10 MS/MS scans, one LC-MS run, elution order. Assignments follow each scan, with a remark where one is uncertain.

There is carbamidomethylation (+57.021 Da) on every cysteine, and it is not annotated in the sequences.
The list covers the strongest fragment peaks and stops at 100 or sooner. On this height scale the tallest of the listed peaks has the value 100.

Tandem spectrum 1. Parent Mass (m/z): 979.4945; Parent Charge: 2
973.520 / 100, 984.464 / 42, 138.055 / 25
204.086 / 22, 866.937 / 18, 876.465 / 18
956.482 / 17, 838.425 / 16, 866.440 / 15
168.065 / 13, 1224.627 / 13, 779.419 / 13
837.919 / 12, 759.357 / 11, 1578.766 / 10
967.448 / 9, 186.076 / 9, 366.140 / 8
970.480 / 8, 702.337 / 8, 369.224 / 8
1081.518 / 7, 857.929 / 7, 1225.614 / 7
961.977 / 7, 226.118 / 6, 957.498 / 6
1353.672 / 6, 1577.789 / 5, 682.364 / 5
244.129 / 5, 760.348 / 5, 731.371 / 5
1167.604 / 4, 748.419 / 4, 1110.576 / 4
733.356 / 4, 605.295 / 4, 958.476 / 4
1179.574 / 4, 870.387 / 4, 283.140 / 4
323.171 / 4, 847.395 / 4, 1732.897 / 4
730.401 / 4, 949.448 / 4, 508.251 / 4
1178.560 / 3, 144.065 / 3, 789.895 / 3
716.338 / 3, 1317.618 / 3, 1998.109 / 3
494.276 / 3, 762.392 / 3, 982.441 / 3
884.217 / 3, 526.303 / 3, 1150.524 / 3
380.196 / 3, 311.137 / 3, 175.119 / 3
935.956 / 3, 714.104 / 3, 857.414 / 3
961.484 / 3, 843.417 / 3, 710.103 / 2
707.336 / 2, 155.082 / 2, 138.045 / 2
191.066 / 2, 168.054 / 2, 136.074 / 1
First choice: no confident match

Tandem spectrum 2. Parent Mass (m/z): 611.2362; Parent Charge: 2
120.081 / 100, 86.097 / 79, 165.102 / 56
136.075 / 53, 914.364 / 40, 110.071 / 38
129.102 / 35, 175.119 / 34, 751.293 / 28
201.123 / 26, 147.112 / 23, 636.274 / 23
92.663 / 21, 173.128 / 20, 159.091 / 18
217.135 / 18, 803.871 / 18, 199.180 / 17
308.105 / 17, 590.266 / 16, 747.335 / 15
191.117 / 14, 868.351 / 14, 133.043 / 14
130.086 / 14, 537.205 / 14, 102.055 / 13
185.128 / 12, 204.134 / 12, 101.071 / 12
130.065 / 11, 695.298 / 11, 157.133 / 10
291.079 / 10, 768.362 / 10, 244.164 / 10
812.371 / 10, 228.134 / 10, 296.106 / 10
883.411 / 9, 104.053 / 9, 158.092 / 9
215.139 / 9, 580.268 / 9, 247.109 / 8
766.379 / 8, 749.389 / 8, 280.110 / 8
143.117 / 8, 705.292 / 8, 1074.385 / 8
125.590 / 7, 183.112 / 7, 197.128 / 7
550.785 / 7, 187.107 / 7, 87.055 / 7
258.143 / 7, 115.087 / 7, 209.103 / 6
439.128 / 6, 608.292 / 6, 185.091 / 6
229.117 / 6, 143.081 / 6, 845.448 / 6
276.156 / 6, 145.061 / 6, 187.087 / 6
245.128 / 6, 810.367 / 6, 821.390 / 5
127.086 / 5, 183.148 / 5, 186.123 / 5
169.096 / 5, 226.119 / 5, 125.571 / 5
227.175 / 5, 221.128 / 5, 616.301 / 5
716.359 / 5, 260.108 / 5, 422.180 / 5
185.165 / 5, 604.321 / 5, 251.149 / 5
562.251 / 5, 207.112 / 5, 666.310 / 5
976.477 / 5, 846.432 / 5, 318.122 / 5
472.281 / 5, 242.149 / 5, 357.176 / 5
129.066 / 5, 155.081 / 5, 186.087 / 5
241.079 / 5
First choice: FCYDVS(fo)SCR, strong, 85%; or FCYDVSS(fo)CR, very weak, 5%
Positional isomers that this scan does not fully resolve.
Chemical formula: C50H72N14O18S2
Explained intensity: 28%
Annotated peaks (top candidate): immonium F (120.081), immonium C(cam) (133.043), immonium Y (136.075), y1-NH3 (158.092), y1 (175.119), a2 (280.110), b2 (308.105), y2-NH3 (318.122), y3 (422.180), internal CYD (439.128), y4 (537.205), y5 (636.274), y6 (751.293), y7 (914.364), y8 (1074.385)

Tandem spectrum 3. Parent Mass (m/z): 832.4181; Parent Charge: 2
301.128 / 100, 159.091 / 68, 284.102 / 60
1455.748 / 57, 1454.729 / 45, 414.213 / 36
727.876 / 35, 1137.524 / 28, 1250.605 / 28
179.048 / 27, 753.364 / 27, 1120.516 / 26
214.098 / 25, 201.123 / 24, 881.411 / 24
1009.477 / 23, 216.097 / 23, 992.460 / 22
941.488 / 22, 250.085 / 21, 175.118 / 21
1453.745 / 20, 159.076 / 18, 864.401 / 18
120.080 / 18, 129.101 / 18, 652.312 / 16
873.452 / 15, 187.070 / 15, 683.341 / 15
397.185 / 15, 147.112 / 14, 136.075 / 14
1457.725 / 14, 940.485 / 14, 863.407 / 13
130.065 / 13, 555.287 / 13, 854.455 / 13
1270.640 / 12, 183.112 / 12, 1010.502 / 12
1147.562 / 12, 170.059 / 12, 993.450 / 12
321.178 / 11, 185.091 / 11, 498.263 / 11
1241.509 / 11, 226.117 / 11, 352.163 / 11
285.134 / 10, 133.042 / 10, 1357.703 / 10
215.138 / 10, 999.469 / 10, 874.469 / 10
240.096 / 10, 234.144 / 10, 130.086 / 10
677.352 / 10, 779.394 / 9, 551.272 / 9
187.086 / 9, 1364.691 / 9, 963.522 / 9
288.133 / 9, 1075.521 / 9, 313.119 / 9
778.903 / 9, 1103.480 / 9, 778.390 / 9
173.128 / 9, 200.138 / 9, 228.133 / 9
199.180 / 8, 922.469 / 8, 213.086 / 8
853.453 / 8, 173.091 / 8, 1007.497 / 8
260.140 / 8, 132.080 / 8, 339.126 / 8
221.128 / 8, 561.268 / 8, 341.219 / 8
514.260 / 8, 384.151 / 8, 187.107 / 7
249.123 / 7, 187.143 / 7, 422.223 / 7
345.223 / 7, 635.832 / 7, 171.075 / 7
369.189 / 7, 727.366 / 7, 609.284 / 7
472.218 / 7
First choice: WNLLQQQTTT(fo)TSSK, moderate, 70%; or WNLLQQQTT(fo)TTSSK, very weak, 15%; or something unlisted, very weak, 15%
Positional isomers that this scan does not fully resolve.
Annotated peaks (top candidate): y1-H2O (129.101), y1-NH3 (130.086), y1 (147.112), immonium W (159.091), y2 (234.144), b2-NH3 (284.102), b2 (301.128), y3 (321.178), internal NLL (341.219), b3-NH3 (397.185), b3 (414.213), y4 (422.223), internal LQQQ (498.263), y5 (551.272), y6 (652.312), y7 (753.364), y8-H2O (863.407), y8-NH3 (864.401), y8 (881.411), y9-NH3 (992.460), y9 (1009.477), y10-NH3 (1120.516), y10 (1137.524), y11 (1250.605)

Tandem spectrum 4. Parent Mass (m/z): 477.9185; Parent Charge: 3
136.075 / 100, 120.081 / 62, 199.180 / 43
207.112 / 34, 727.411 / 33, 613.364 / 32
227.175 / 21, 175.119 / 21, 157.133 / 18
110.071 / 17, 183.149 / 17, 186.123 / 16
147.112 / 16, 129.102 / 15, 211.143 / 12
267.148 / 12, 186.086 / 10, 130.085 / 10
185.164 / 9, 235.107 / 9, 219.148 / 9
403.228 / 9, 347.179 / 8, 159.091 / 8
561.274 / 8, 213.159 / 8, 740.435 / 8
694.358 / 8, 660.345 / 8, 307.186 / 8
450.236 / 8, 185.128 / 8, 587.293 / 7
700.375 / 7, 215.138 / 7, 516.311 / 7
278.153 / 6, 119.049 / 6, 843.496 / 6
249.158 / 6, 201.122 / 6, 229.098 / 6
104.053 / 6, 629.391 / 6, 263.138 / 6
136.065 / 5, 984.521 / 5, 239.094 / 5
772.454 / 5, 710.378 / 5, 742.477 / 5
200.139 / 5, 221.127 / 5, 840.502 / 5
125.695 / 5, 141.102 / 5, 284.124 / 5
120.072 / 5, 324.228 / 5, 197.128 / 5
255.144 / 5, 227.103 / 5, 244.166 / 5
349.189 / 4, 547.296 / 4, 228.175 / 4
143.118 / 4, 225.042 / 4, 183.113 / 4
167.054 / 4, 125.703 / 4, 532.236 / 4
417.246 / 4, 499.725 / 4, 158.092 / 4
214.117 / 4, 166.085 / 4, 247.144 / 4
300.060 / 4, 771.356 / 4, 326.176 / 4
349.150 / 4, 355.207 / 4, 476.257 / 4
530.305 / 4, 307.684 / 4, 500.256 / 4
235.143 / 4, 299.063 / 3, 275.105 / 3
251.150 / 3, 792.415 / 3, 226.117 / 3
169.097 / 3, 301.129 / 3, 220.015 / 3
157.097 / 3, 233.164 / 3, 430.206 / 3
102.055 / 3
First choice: YANVGNLLHTAMK, very strong, 99%
Chemical formula: C63H102N18O18S
Explained intensity: 28%
Annotated peaks: immonium M (104.053), immonium H (110.071), y1-H2O (129.102), y1-NH3 (130.085), immonium Y (136.075), y1 (147.112), a2 (207.112), b2 (235.107), y2 (278.153), b3 (349.150), y3 (349.189), b4-H2O (430.206), y4 (450.236), y5 (587.293), y6 (700.375), y9 (984.521)

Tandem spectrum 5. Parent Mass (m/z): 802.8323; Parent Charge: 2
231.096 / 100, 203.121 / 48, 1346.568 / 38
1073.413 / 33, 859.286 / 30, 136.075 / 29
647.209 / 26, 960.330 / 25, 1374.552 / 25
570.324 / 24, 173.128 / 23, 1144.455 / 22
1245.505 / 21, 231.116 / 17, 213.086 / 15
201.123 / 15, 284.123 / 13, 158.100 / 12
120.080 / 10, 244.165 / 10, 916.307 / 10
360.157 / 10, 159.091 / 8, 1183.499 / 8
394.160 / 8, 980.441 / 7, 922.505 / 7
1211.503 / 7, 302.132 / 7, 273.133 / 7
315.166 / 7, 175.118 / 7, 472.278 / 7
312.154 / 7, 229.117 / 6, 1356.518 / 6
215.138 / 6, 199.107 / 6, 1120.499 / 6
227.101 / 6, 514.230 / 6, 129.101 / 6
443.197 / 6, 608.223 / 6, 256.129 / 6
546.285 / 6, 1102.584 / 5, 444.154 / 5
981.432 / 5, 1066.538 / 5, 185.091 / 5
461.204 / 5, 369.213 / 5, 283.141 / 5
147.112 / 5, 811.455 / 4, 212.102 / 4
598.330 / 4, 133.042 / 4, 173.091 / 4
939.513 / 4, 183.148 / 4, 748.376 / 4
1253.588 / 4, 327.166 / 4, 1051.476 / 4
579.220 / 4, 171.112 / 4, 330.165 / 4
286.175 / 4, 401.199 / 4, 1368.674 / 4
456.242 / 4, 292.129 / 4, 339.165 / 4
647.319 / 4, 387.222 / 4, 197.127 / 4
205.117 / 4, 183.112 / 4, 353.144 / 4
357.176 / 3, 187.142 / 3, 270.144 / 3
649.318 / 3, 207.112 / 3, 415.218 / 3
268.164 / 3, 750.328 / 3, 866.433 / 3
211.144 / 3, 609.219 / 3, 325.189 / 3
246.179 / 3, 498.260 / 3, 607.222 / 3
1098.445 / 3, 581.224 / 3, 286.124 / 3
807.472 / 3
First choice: MVETALTPDACYPD, carrying a sodium ion in place of a proton (+21.982 Da) at an undetermined site, strong, 90%
Annotated peaks: immonium C(cam) (133.042), immonium Y (136.075), internal TP-CO (171.112), internal TA (173.091), internal LT-CO (187.142), internal LT-H2O (197.127), internal TP (199.107), internal VE-CO (201.123), a2 (203.121), y2-H2O (213.086), internal LT (215.138), internal VE (229.117), y2 (231.096), b2 (231.116), internal TAL-H2O (268.164), internal ETA-H2O (284.123), internal TAL (286.175), internal ETA (302.132), internal VET-H2O (312.154), internal VET (330.165), b3 (360.157), internal TALT (387.222), y3 (394.160), internal VETA (401.199), internal ETAL (415.218), b4-H2O (443.197), b4 (461.204), b5-H2O (514.230), y5-H2O (607.222), y7 (859.286), y8 (960.330), b9 (980.441), b10 (1051.476), y9 (1073.413), y10 (1144.455), a11 (1183.499), b11 (1211.503), y11 (1245.505), a12 (1346.568), y12-H2O (1356.518), b12 (1374.552)

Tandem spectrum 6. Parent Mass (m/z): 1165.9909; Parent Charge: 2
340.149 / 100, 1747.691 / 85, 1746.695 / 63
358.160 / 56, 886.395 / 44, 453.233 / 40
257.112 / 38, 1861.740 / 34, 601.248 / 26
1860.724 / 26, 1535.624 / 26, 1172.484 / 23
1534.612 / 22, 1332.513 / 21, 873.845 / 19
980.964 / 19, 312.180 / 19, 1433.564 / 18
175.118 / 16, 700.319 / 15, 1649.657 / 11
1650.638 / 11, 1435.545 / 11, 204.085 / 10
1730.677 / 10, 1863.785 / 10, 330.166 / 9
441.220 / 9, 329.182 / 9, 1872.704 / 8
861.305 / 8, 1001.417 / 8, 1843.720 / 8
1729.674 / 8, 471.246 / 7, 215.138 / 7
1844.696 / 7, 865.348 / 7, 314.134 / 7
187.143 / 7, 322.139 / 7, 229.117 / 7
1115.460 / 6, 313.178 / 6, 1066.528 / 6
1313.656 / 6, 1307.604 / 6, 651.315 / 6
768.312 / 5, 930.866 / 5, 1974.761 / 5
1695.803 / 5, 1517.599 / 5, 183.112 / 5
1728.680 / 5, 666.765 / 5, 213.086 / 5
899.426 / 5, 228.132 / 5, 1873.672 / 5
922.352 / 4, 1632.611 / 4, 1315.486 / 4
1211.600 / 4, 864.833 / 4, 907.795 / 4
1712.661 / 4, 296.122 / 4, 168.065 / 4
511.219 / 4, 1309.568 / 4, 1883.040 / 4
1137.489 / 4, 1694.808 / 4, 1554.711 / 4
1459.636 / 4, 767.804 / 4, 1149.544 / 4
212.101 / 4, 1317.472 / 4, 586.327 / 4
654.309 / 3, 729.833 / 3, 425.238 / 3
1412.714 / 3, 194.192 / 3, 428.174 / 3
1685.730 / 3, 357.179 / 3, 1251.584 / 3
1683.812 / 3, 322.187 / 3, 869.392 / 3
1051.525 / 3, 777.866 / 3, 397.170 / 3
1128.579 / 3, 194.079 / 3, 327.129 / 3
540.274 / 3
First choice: (fo)-EVTINPDTTCGNDWVCEHR, moderate, 75%; or EVT(fo)INPDTTCGNDWVCEHR, very weak, 15%
Positional isomers that this scan does not fully resolve.
Annotated peaks (top candidate): y1 (175.118), internal TI-CO (187.143), internal NP (212.101), internal PD (213.086), internal TI (215.138), internal IN (228.132), a2 (229.117), b2 (257.112), internal PDT-H2O (296.122), y2 (312.180), internal PDT (314.134), internal NPD (327.129), internal TIN (329.182), a3 (330.166), b3-H2O (340.149), b3 (358.160), internal NPDT (428.174), y3 (441.220), b4-H2O (453.233), b4 (471.246), y4 (601.248), y10^2 (666.765), y5 (700.319), y12^2 (767.804), y12^2 iso1 (768.312), y14-H2O^2 (864.833), y14-NH3^2 (865.348), y14^2 (873.845), y6 (886.395), y15-NH3^2 (922.352), y15^2 (930.866), y7 (1001.417), y8 (1115.460), y9 (1172.484), y10-NH3 (1315.486), y10 (1332.513), y11 (1433.564), y12-NH3 (1517.599), y12 (1534.612), y12 iso1 (1535.624), y13-NH3 (1632.611), y13 (1649.657), y14-H2O (1728.680), y14-NH3 (1729.674), y14-NH3 iso1 (1730.677), y14 (1746.695), y14 iso1 (1747.691), y15-NH3 (1843.720), y15 (1860.724), y15 iso1 (1861.740)

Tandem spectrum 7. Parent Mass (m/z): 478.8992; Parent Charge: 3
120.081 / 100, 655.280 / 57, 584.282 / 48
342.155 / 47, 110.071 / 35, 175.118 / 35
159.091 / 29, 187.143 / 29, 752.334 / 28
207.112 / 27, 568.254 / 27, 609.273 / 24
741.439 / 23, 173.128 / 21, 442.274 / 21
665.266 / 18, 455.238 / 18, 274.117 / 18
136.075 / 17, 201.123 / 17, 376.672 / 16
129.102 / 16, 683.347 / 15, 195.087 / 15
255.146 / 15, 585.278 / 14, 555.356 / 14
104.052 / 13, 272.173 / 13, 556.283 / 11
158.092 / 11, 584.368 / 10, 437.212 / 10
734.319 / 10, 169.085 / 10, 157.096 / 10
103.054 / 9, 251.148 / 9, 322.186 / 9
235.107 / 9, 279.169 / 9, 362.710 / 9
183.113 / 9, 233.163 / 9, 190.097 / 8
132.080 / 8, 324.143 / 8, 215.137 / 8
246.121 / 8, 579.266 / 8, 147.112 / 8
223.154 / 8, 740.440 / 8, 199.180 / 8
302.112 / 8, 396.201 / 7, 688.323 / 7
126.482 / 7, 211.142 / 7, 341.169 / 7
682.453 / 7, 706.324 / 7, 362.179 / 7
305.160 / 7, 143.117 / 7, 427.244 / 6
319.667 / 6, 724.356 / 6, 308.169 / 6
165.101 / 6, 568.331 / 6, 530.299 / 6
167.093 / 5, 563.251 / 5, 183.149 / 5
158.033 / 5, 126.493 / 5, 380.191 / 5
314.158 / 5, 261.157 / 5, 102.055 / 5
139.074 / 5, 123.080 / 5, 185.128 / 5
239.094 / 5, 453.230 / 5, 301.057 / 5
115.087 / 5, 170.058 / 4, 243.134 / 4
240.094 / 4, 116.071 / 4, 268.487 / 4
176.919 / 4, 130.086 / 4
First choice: FGHLEVPSS(fo)MFR, strong, 85%; or something unlisted, very weak, 15%
Chemical formula: C65H95N17O18S
Explained intensity: 49%
Annotated peaks: immonium E (102.055), immonium M (104.052), immonium H (110.071), immonium F (120.081), y1-NH3 (158.092), internal GH-CO (167.093), y1 (175.118), internal GH (195.087), internal LE-CO (215.137), internal HL-CO (223.154), internal LE (243.134), internal HL (251.148), y2-NH3 (305.160), internal GHL (308.169), a3 (314.158), y2 (322.186), b3-H2O (324.143), b3 (342.155), internal HLE-H2O (362.179), y6^2 (376.672), internal HLE (380.191), a4 (427.244), internal GHLE (437.212), y3 (453.230), b4 (455.238), a5 (556.283), y4 (568.254), b5 (584.282), y5 (655.280), b6 (683.347), y6-H2O (734.319), y6 (752.334)

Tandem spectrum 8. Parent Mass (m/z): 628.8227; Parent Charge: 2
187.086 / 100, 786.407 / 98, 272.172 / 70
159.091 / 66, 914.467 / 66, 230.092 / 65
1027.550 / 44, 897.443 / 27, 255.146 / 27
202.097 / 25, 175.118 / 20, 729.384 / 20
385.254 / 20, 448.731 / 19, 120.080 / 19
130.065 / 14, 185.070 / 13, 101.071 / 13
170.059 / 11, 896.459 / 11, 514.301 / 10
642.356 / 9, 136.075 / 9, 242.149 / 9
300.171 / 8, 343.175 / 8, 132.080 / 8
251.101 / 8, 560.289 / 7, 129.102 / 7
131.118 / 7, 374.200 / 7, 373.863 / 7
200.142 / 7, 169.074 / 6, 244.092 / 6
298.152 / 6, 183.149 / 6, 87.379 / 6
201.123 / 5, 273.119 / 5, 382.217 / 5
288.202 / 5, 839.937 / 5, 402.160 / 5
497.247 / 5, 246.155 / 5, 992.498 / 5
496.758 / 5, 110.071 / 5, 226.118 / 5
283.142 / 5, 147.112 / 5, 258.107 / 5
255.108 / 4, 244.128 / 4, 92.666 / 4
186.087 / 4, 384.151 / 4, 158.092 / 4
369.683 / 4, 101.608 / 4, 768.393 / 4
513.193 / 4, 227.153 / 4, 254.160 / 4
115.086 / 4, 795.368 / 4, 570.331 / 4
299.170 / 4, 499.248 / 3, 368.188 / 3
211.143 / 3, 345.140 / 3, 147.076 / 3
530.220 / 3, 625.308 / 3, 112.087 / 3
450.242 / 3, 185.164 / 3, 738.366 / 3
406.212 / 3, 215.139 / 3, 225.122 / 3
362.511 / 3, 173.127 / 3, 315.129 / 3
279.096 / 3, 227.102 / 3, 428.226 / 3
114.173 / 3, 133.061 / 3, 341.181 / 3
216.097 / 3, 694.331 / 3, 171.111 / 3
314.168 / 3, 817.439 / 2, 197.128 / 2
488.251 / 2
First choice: (carb)-WLQGSQELPR, strong, 90%
Chemical formula: C55H85N17O17
Explained intensity: 62%
Annotated peaks: immonium Q (101.071), immonium R-NH3 (112.087), y1-NH3 (158.092), immonium W (159.091), y1 (175.118), internal LP-CO (183.149), internal QG (186.087), a1 (202.097), internal LP (211.143), internal SQ (216.097), b1 (230.092), internal LQ (242.149), y2-H2O (254.160), internal QGS-H2O (255.108), y2-NH3 (255.146), internal QE (258.107), y2 (272.172), internal QGS (273.119), internal LQG (299.170), b2 (343.175), internal SQE (345.140), y3 (385.254), internal GSQE (402.160), y8-H2O^2 (448.731), y4 (514.301), y5 (642.356), y6 (729.384), y7-H2O (768.393), y7 (786.407), y8-H2O (896.459), y8-NH3 (897.443), y8 (914.467), y9 (1027.550)

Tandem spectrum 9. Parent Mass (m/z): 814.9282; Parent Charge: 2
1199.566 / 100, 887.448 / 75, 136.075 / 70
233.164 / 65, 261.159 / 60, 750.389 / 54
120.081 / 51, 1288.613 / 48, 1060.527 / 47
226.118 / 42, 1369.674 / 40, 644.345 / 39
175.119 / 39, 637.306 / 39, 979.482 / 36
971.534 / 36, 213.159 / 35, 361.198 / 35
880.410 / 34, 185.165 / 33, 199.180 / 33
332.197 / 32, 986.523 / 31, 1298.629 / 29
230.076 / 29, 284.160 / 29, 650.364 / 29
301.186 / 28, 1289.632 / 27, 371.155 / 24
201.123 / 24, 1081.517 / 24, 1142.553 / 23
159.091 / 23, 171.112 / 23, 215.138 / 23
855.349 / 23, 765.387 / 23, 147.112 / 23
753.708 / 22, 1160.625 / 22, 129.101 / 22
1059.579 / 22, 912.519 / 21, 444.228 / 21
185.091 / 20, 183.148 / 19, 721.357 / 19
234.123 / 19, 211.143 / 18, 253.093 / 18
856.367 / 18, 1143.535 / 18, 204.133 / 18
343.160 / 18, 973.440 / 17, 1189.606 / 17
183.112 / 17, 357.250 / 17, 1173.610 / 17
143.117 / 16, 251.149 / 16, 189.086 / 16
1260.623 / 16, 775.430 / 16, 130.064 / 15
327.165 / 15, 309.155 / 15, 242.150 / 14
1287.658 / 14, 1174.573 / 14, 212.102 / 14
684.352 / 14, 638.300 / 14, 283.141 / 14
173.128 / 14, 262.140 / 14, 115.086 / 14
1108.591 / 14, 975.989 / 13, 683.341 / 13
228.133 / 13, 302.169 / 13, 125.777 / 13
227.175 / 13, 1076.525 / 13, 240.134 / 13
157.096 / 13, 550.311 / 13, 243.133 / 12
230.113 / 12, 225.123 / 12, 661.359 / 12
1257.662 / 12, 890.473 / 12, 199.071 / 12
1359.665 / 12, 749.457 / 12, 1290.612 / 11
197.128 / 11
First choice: LLDNLGNDLSNVVDK, strong, 85%; or something unlisted, very weak, 15%
Chemical formula: C69H117N19O26
Explained intensity: 8%
Annotated peaks: y1-H2O (129.101), y1 (147.112), a2 (199.180), b2 (227.175), y2 (262.140), y6 (661.359), y10 (1060.527), y11 (1173.610), y12 (1287.658)

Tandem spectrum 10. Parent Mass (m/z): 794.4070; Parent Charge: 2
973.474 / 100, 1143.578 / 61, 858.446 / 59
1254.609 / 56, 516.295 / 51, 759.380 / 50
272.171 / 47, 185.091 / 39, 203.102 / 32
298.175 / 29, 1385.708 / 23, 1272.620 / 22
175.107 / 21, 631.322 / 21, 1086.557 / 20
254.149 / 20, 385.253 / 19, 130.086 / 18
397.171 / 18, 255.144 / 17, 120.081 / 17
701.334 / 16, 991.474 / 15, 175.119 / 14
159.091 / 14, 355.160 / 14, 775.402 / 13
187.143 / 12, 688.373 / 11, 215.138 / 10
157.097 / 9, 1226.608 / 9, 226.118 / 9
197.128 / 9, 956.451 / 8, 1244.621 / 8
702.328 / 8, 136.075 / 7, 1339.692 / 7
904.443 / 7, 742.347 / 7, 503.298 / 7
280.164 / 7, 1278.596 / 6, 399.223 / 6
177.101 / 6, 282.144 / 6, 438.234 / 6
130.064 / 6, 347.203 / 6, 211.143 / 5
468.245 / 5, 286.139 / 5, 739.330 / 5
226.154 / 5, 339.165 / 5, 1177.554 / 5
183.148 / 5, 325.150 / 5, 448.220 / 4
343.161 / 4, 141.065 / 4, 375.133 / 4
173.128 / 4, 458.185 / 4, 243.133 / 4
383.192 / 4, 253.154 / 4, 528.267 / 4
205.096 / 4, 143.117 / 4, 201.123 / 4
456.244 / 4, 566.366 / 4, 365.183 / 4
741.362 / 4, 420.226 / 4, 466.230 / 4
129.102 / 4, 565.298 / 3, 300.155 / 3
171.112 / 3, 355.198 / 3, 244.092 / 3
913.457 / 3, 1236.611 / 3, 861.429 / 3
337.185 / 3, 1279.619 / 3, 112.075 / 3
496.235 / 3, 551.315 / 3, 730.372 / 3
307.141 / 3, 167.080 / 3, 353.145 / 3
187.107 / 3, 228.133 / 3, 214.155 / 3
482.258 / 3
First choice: TTLT(fo)GLDVQDMLPR, strong, 90%
Chemical formula: C67H114N18O24S
Explained intensity: 66%
Annotated peaks: internal GL-CO (143.117), internal GL (171.112), a2 (175.107), y1 (175.119), internal LP-CO (183.148), b2-H2O (185.091), internal TL-CO (187.143), internal TL-H2O (197.128), b2 (203.102), internal LP (211.143), internal TL (215.138), internal VQ (228.133), internal LT(fo) (243.133), internal QD (244.092), y2-NH3 (255.144), y2 (272.171), internal LT(fo)G-H2O (282.144), internal GLD (286.139), b3-H2O (298.175), internal LT(fo)G (300.155), internal DVQ (343.161), internal QDM (375.133), y3 (385.253), internal LDVQ (456.244), internal DVQD (458.185), y4 (516.295), y5 (631.322), y6-H2O (741.362), y6-NH3 (742.347), y6 (759.380), y7 (858.446), y8-NH3 (956.451), y8 (973.474), y9 (1086.557), y10 (1143.578), y11-H2O (1254.609), y11 (1272.620), y12 (1385.708)

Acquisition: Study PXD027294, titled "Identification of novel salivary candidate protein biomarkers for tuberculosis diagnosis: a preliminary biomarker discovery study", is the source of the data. The sample under study is from Homo sapiens. Salivary proteins methanol/chloroform precipitated, FASP trypsin digestion, C18 desalting; nanoLC C18 (60 min 6-40% acetonitrile gradient) on Q Exactive Orbitrap, top-10 data-dependent acquisition, positive mode. Recorded for this sample: material: saliva. Digestion enzyme: trypsin. The peptide ions were fragmented by HCD; the mass spectrometer was Q Exactive.